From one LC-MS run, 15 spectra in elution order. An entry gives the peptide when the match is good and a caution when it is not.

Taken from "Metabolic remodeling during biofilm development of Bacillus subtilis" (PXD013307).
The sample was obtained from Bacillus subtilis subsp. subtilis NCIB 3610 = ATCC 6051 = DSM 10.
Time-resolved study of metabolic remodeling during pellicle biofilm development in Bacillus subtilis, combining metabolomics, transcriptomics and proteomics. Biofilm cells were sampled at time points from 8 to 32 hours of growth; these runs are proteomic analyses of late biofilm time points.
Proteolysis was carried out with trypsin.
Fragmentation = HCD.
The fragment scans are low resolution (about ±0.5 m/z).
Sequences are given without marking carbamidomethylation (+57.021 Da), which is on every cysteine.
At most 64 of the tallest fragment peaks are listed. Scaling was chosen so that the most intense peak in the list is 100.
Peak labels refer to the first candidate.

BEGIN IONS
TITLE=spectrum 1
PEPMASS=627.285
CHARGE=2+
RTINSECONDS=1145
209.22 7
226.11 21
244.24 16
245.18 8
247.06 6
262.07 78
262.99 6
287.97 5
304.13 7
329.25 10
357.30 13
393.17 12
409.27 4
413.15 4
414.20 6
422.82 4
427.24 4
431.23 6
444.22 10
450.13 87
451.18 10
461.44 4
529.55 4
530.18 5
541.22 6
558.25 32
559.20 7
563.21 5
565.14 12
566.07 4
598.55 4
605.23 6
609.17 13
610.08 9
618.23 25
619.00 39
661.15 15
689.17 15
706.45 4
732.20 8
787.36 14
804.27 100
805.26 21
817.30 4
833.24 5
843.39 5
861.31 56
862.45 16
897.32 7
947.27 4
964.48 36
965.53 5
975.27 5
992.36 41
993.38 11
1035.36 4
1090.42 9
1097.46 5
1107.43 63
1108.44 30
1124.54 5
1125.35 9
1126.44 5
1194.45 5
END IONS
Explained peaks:
ion	m/z
y2	262.07
a3	329.25
b3	357.30
y3	393.17
b4-NH3	427.24
b4	444.22
y4	450.13
y4 13C	451.18
b5-NH3	541.22
b5	558.25
b5 13C	559.20
y5	565.14
y5 13C	566.07
parent-H2O²⁺	618.23
b6	689.17
b7-NH3	787.36
b7	804.27
b7 13C	805.26
b8-H2O	843.39
b8	861.31
b8 13C	862.45
y8	897.32
b9-NH3	975.27
b9	992.36
b9 13C	993.38
b10-NH3	1090.42
y10	1097.46
b10	1107.43
b10 13C	1108.44
Candidate sequences:
1) RTVSNMDGMDK (secure, 99%)

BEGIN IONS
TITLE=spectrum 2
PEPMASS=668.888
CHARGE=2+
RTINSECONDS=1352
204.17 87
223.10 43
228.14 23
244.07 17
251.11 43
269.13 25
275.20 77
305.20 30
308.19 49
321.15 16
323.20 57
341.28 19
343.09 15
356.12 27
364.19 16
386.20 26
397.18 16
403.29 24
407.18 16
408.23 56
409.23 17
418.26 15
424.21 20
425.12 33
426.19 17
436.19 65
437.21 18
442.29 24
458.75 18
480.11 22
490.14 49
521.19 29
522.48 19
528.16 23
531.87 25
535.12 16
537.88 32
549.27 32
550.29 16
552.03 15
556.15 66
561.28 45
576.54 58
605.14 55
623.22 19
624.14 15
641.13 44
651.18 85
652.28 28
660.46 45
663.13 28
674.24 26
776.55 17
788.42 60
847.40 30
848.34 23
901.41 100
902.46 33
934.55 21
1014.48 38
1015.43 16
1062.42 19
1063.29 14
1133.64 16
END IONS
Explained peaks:
ion	m/z
y2	204.17
y3	275.20
b3-H2O	305.20
b3	323.20
y4	403.29
b4-H2O	418.26
b4	436.19
b4 13C	437.21
y5	490.14
a5	521.19
b5	549.27
y6	561.28
y11²⁺	576.54
y12²⁺	605.14
b6	663.13
y7	674.24
b7	776.55
y8	788.42
b8	847.40
y9	901.41
y9 13C	902.46
b9	934.55
y10	1014.48
y10 13C	1015.43
b10	1062.42
b10 13C	1063.29
b11	1133.64
Candidate sequences:
1) KGHIINIASQAGK (secure, 99%)

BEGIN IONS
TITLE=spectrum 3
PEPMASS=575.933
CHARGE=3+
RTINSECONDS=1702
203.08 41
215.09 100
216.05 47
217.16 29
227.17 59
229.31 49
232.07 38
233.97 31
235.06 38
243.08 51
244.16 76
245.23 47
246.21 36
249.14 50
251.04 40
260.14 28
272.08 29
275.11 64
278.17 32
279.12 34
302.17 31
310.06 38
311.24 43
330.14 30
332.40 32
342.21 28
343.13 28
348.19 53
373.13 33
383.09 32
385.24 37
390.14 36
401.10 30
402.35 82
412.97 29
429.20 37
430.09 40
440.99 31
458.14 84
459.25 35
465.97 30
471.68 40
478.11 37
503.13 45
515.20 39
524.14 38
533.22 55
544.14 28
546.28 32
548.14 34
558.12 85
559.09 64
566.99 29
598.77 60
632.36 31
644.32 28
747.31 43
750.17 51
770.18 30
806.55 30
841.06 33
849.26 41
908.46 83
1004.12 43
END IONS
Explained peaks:
ion	m/z
y2	232.07
y3-H2O	343.13
y4	458.14
y4 13C	459.25
y10²⁺	598.77
y6	750.17
y14²⁺	806.55
y7	849.26
Candidate sequences:
1) NGDDQPHLVYEPEGR (secure, 98%)

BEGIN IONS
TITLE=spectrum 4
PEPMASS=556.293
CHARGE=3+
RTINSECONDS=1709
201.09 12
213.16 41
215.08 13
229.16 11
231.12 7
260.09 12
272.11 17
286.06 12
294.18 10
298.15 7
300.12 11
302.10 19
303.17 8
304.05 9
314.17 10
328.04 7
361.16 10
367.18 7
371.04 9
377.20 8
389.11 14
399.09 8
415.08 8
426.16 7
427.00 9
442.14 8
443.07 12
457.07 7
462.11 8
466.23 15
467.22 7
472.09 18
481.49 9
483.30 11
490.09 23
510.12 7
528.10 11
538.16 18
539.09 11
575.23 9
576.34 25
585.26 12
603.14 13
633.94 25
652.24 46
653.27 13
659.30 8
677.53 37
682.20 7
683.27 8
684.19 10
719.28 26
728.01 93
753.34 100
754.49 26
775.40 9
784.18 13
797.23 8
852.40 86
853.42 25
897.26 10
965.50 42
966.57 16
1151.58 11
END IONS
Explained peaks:
ion	m/z
b2	213.16
y4²⁺	298.15
b3	314.17
y6²⁺	377.20
b8-H2O²⁺	399.09
y7²⁺	427.00
y3	466.23
y8²⁺	483.30
y10²⁺	576.34
y11²⁺	633.94
y5	652.24
y5 13C	653.27
y12²⁺	677.53
b13²⁺	683.27
y13²⁺	728.01
y6	753.34
y6 13C	754.49
y14-H2O²⁺	775.40
y7	852.40
y7 13C	853.42
y8	965.50
y8 13C	966.57
y10	1151.58
Candidate sequences:
1) VITSDGEIVTGEYKR (secure, 99%)

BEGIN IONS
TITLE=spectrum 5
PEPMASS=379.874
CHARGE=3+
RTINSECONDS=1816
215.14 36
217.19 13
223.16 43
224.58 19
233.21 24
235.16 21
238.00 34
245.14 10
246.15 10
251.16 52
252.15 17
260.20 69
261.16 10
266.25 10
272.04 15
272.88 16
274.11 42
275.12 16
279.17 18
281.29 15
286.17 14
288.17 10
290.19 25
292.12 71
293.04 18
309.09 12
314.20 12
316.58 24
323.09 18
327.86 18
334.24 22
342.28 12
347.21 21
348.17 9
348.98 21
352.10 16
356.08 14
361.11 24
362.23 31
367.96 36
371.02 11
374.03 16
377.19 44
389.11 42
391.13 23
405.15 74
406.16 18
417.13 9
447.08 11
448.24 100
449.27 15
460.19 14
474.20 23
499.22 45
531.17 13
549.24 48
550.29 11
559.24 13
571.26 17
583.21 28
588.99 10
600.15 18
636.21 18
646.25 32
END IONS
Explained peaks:
ion	m/z
y2	260.20
b3-H2O	274.11
b3	292.12
y3	391.13
b4	405.15
b4 13C	406.16
y4	448.24
y4 13C	449.27
y5	549.24
y5 13C	550.29
y6	636.21
Candidate sequences:
1) GPHLPSTGMIK (secure, 99%)

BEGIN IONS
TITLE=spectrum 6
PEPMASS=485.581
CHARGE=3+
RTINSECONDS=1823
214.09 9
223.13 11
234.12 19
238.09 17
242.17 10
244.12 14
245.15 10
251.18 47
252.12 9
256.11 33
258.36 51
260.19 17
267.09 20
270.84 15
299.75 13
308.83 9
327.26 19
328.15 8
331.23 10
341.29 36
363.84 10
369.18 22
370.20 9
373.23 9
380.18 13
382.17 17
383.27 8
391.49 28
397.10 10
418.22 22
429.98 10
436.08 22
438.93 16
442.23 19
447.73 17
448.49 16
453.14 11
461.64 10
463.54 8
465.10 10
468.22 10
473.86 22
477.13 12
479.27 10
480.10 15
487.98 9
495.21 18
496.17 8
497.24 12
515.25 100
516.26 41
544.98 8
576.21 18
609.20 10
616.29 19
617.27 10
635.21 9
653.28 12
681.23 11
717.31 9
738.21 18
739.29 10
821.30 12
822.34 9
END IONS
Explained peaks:
ion	m/z
a2	223.13
y2-H2O	242.17
b2	251.18
y5²⁺	258.36
y2	260.19
y6²⁺	308.83
y3	331.23
b5²⁺	341.29
b3	380.18
y4	418.22
b4-H2O	477.13
b4	495.21
y5-H2O	497.24
y5	515.25
y5 13C	516.26
y6	616.29
b5	681.23
y7	717.31
b6	738.21
b6 13C	739.29
Candidate sequences:
1) LHEDWGTTPSAIK (secure, 99%)

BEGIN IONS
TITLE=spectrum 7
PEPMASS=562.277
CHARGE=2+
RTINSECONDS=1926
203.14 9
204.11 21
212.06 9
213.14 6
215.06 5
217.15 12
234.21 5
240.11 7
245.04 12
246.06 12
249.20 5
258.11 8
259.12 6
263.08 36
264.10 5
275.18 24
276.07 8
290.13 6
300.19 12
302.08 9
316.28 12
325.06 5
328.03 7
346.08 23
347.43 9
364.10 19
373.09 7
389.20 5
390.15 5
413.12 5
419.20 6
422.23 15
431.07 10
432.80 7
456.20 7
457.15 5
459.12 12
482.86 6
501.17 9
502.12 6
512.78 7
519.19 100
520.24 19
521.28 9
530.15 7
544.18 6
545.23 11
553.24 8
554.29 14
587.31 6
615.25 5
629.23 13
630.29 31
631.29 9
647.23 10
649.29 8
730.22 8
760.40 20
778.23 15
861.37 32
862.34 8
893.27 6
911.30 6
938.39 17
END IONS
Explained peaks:
ion	m/z
y2	204.11
b2-H2O	245.04
y3-NH3	258.11
b2	263.08
y3	275.18
b3-H2O	346.08
b3	364.10
y4	422.23
b4-H2O	459.12
y5	519.19
y5 13C	520.24
parent-H2O²⁺	553.24
b5-H2O	587.31
y6-NH3	630.29
y6-NH3 13C	631.29
y6	647.23
y7	760.40
y8	861.37
y8 13C	862.34
Candidate sequences:
1) DM[Oxidation]TLQPFAGK (secure, 99%)

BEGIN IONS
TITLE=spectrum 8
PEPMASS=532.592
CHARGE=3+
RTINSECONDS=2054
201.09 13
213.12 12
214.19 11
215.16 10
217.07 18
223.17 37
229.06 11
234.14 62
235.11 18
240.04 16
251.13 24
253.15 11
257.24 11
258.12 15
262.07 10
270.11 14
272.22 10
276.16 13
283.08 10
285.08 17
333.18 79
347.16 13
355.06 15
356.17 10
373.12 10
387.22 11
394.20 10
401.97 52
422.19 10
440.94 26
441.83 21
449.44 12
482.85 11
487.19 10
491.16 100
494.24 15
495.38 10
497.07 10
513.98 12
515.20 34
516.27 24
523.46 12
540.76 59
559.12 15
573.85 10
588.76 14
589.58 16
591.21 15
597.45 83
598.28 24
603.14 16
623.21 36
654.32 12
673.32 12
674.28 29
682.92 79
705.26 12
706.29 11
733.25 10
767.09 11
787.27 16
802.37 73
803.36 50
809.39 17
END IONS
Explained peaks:
ion	m/z
a2	223.17
b2	251.13
y2-NH3	258.12
b3-H2O	347.16
y6²⁺	394.20
y3	422.19
y7²⁺ or y11³⁺	487.19
b4	494.24
b5	623.21
y10²⁺	673.32
y5	674.28
b6	809.39
Candidate sequences:
1) HINEEWLDHFQK (probable, 90%)

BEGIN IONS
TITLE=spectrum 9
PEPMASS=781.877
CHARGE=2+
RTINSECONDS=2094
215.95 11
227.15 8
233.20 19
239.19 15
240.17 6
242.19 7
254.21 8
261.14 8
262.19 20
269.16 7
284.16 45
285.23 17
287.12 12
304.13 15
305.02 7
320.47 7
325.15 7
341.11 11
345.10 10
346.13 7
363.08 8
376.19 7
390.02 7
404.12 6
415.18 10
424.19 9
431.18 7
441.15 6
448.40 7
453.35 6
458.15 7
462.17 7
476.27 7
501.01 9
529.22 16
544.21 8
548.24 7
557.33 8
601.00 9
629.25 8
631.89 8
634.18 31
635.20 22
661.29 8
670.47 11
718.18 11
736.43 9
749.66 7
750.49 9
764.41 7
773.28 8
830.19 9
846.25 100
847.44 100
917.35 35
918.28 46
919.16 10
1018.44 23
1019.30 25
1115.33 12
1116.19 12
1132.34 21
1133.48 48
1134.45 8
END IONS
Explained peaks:
ion	m/z
b3	284.16
y2-NH3	287.12
y2	304.13
y3-H2O	415.18
b4	431.18
b6-NH3	629.25
y5	634.18
y7	846.25
y8	917.35
y9	1018.44
y10-NH3	1115.33
y10	1132.34
Candidate sequences:
1) VALFNTAPDNSEER (secure, 99%)

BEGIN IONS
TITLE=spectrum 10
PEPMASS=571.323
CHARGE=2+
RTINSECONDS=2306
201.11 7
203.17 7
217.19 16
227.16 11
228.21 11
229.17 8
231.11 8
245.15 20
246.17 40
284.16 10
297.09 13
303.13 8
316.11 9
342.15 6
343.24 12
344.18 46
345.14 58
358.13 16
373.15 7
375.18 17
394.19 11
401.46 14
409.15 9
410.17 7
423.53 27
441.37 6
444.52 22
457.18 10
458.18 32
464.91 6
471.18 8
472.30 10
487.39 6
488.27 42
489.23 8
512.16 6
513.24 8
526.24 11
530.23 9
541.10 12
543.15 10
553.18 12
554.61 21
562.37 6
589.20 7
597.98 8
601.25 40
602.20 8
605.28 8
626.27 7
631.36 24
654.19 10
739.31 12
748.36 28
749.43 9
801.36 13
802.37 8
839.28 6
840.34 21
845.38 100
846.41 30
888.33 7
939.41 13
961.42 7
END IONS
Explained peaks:
ion	m/z
y2	246.17
b3	297.09
y3-NH3	358.13
y3	375.18
b4	394.19
y4-NH3	471.18
y8²⁺	487.39
y4	488.27
y4 13C	489.23
a5	513.24
b5	541.10
parent-H2O²⁺	562.37
y5	601.25
y5 13C	602.20
a6	626.27
b6	654.19
y6	748.36
y6 13C	749.43
y7	845.38
y7 13C	846.41
Candidate sequences:
1) [Gln->pyro-Glu]-QGKPFILEAR (secure, 99%)

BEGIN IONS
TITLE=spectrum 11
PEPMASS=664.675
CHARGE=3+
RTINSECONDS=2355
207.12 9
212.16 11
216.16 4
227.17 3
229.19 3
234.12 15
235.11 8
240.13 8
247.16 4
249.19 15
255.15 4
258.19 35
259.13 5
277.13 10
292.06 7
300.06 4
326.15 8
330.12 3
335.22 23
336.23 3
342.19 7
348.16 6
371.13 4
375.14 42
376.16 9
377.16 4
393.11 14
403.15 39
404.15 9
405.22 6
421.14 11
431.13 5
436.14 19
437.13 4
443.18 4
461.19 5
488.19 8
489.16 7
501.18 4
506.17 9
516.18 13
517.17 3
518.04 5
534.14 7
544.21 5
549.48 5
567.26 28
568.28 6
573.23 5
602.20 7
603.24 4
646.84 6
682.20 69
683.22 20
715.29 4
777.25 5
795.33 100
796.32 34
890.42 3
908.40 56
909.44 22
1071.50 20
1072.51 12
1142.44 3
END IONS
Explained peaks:
ion	m/z
b2-H2O	212.16
b3-NH3	342.19
b4-NH3	443.18
y3	501.18
b5	573.23
y4	602.20
y5	715.29
Candidate sequences:
1) KTETIPSVNGSYLTYYR (probable, 90%)

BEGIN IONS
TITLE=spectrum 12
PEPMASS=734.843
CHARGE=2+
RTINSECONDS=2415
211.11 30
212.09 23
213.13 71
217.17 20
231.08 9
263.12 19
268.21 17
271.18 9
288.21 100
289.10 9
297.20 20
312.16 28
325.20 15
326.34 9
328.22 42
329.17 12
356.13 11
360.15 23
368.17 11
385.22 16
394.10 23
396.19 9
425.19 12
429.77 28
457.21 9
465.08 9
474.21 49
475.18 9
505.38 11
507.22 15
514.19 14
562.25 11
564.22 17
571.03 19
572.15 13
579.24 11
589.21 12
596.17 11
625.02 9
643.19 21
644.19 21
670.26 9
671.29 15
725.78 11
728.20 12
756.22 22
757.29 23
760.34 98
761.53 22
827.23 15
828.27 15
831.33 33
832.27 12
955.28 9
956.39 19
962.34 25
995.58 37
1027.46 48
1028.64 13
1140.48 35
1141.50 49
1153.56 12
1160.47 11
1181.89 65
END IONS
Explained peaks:
ion	m/z
a2	217.17
y3 or b3	360.15
y4	507.22
y5	564.22
parent-H2O²⁺	725.78
y7	760.34
y7 13C	761.53
y8	831.33
y8 13C	832.27
b9	962.34
Candidate sequences:
1) IMDMM[Oxidation]APVGFGQR (uncertain, 50%)
2) IMDM[Oxidation]MAPVGFGQR (outside chance, 30%)
3) IM[Oxidation]DMMAPVGFGQR (outside chance, 10%)
Positional isomers that this scan does not fully resolve.

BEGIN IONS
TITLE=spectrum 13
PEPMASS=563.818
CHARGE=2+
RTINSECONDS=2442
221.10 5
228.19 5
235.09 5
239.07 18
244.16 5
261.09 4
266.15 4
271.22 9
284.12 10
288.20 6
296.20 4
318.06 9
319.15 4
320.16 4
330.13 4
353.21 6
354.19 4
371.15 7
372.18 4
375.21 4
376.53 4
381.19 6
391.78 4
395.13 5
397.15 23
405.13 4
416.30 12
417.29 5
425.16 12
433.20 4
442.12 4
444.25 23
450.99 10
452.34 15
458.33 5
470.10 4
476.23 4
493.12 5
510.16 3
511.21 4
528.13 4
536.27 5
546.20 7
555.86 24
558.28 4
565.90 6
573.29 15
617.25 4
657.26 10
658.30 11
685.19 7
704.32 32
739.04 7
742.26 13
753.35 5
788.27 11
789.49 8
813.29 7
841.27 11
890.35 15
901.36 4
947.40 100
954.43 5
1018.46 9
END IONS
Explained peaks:
ion	m/z
y2-H2O	266.15
y2	284.12
b3-H2O	296.20
b4-H2O	353.21
b4	371.15
y3	397.15
b5-H2O	452.34
b5	470.10
y4	510.16
b6	617.25
y5	657.26
y7	813.29
Candidate sequences:
1) [Gln->pyro-Glu]-QTTGVFLIHK (probable, 90%)

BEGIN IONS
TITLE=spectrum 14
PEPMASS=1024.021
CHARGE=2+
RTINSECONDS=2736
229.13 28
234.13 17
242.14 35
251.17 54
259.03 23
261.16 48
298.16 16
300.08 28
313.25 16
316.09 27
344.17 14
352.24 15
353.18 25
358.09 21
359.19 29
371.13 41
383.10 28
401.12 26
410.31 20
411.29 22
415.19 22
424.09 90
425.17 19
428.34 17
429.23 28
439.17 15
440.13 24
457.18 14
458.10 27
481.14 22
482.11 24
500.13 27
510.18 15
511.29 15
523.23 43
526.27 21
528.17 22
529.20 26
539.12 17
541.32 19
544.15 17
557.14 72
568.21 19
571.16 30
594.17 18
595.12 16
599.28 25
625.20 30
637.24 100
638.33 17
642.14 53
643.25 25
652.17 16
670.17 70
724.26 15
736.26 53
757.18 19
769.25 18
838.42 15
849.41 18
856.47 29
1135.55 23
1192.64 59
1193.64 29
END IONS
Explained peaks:
ion	m/z
b2	251.17
b3	352.24
y3	359.19
y4-NH3	457.18
b4	481.14
b5	594.17
y5	637.24
y5 13C	638.33
Candidate sequences:
1) IHTELIETDSTGLYDALR (probable, 90%)

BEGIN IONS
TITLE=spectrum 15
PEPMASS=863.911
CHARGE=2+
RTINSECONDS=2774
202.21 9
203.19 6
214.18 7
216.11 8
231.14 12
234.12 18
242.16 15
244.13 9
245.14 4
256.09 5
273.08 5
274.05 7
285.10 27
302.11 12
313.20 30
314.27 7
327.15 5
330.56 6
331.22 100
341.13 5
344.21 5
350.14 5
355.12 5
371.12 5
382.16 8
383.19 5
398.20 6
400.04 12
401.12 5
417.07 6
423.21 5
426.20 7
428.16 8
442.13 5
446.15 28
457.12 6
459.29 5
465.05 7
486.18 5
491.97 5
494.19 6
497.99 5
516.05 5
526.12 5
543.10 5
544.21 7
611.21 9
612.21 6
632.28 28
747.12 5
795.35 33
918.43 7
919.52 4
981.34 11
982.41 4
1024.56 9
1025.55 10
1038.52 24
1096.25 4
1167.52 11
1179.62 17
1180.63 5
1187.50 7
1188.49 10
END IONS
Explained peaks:
ion	m/z
b3	216.11
b4	273.08
y3	423.21
y4	494.19
y10	1179.62
y10 13C	1180.63
Candidate sequences:
1) GASGQFPENTMLAFEK (probable, 90%)